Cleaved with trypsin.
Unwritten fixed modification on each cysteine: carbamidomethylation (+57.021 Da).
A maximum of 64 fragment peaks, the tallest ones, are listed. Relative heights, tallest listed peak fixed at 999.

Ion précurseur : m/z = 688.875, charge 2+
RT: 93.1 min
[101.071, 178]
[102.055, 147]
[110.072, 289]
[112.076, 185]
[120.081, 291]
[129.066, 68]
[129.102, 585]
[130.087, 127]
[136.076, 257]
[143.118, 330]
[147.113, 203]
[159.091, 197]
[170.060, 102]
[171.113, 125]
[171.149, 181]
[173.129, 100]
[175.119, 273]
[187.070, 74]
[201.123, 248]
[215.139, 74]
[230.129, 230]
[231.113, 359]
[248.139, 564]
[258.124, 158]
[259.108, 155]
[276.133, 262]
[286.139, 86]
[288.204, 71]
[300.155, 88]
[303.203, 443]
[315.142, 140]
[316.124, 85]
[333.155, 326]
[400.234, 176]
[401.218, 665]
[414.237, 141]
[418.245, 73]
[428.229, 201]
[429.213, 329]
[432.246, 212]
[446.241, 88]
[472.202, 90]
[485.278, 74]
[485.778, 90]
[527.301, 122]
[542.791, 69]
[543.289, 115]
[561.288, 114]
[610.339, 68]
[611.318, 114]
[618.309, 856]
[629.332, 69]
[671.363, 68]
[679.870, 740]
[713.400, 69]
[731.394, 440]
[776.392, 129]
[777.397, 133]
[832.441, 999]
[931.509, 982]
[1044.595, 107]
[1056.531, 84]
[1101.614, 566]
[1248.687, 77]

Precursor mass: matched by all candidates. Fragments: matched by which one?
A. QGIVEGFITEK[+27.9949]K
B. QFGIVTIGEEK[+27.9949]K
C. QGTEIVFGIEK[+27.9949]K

Candidate B. Looking at matched b and y ions, we get 4 for A, 14 for B and 4 for C.

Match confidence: very likely
Fragment annotation:
y7+ 832.44
y8+ 931.51
y5+ 618.31
prec-H2O++ 679.87
y1-H2O+ 129.10
y10+ 1101.61
a2+ 248.14
y2+ 303.20
y6+ 731.39
internal-GI-CO 143.12
b4-NH3+ 429.21
b3+ 333.16
imm. F 120.08
b2+ 276.13
internal-VT 201.12
y3+ 432.25
y1+ 147.11
b4-H2O+ 428.23
a1+ 101.07
b2-H2O+ 258.12
b2-NH3+ 259.11
imm. E 102.06
y3-H2O+ 414.24
b3-H2O+ 315.14
y1-NH3+ 130.09
internal-GI 171.11
b5-H2O+ 527.30
y4+ 561.29
y9+ 1044.60
internal-VT-CO 173.13
internal-GEEK[+27.9949] 472.20
b4+ 446.24
internal-IGE 300.16
internal-EK[+27.9949] 286.14
b10-H2O+ 1056.53
y11+ 1248.69
internal-GE 187.07
internal-TI 215.14
a4+ 418.25
b6-NH3+ 629.33